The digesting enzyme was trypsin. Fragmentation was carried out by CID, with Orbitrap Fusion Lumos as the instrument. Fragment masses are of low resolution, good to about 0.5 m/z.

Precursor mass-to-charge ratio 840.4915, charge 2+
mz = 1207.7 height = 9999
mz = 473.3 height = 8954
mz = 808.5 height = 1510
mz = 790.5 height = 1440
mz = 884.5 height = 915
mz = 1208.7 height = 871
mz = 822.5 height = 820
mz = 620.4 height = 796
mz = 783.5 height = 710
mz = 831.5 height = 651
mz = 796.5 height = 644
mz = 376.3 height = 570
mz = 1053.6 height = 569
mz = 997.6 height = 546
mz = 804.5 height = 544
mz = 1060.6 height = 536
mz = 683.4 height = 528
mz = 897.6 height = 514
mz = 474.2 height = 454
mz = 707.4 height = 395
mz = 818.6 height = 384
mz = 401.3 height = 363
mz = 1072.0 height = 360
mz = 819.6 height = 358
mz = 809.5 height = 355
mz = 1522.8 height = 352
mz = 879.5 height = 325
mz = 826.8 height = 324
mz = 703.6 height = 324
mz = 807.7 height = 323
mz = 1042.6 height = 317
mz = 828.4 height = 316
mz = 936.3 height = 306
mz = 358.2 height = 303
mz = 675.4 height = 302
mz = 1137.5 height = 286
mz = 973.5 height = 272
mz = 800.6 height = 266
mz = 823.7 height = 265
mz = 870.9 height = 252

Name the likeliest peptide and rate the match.
[TMT6plex]-AGDPILTYFPK[TMT6plex]
ID confidence: 99%

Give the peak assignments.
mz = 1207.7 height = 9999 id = y8
mz = 473.3 height = 8954 id = y2 or b3
mz = 808.5 height = 1510 id = unassigned
mz = 790.5 height = 1440 id = unassigned
mz = 884.5 height = 915 id = y5
mz = 1208.7 height = 871 id = y8 isotope
mz = 822.5 height = 820 id = unassigned
mz = 620.4 height = 796 id = y3
mz = 783.5 height = 710 id = y4
mz = 831.5 height = 651 id = parent-H2O^2+
mz = 796.5 height = 644 id = b6
mz = 376.3 height = 570 id = y1
mz = 1053.6 height = 569 id = unassigned
mz = 997.6 height = 546 id = y6
mz = 804.5 height = 544 id = unassigned
mz = 1060.6 height = 536 id = b8
mz = 683.4 height = 528 id = b5
mz = 897.6 height = 514 id = b7
mz = 474.2 height = 454 id = unassigned
mz = 707.4 height = 395 id = unassigned
mz = 818.6 height = 384 id = unassigned
mz = 401.3 height = 363 id = unassigned
mz = 1072.0 height = 360 id = unassigned
mz = 819.6 height = 358 id = unassigned
mz = 809.5 height = 355 id = unassigned
mz = 1522.8 height = 352 id = unassigned
mz = 879.5 height = 325 id = b7-H2O
mz = 826.8 height = 324 id = unassigned
mz = 703.6 height = 324 id = unassigned
mz = 807.7 height = 323 id = unassigned
mz = 1042.6 height = 317 id = b8-H2O
mz = 828.4 height = 316 id = unassigned
mz = 936.3 height = 306 id = unassigned
mz = 358.2 height = 303 id = unassigned
mz = 675.4 height = 302 id = unassigned
mz = 1137.5 height = 286 id = unassigned
mz = 973.5 height = 272 id = unassigned
mz = 800.6 height = 266 id = unassigned
mz = 823.7 height = 265 id = unassigned
mz = 870.9 height = 252 id = unassigned

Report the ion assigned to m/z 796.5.
That peak, m/z 796.5, is b6: the first 6 residues (AGDPIL), charge 1+.

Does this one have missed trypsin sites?
Count: 0.